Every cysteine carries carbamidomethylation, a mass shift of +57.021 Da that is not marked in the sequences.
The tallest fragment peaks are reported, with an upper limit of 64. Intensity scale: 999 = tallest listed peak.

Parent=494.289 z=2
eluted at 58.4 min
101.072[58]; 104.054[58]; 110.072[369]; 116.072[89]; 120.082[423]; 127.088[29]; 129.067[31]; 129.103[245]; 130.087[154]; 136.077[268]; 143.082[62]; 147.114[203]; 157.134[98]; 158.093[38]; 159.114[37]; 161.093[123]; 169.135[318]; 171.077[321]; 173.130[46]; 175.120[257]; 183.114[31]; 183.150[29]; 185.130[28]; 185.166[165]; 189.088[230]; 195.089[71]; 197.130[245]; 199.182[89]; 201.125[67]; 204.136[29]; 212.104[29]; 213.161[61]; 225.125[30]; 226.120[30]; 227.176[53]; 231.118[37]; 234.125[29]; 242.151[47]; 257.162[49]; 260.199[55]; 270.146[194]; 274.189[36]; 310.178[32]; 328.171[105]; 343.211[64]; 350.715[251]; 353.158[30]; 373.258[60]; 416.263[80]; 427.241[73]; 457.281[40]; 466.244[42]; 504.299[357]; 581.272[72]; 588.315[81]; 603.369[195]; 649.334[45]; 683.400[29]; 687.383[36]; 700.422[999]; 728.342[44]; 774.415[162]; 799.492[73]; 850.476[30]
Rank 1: STVPVMVVR, 99%
Share of listed intensity explained: 54%
Bonds covered: 7 of 8
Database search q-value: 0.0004
Source protein: Imp2'p (CAALFM_C406730CA, Q5A0W0)
Neutral mass: 986.563 Da
Explained peaks: 700.422 is y_6+ | 504.299 is y_4+ | 171.077 is b_2-H2O+ | 169.135 is int. VP-CO | 175.120 is y_1+ | 350.715 is y_6++ | 197.130 is int. VP | 189.088 is b_2+ | 603.369 is y_5+ | 270.146 is b_3-H2O+ | 161.093 is a_2+ | 328.171 is int. PVM | 799.492 is y_7+ | 427.241 is int. VPVM | 201.125 is int. TV | 373.258 is y_3+ | 104.054 is immonium M | 257.162 is y_2-NH3+ | 173.130 is int. TV-CO | 158.093 is y_1-NH3+ | 231.118 is int. VM | 274.189 is y_2+ | 183.114 is int. TV-H2O | 683.400 is y_6-NH3+

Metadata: The sample was taken from Candida albicans. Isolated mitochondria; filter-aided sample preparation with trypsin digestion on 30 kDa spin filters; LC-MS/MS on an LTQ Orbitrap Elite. Conditions of this sample: material: isolated mitochondria; extract: FASP trypsin digest. Digestion enzyme: trypsin. Spectra were acquired by HCD fragmentation; the instrument was LTQ Orbitrap Elite.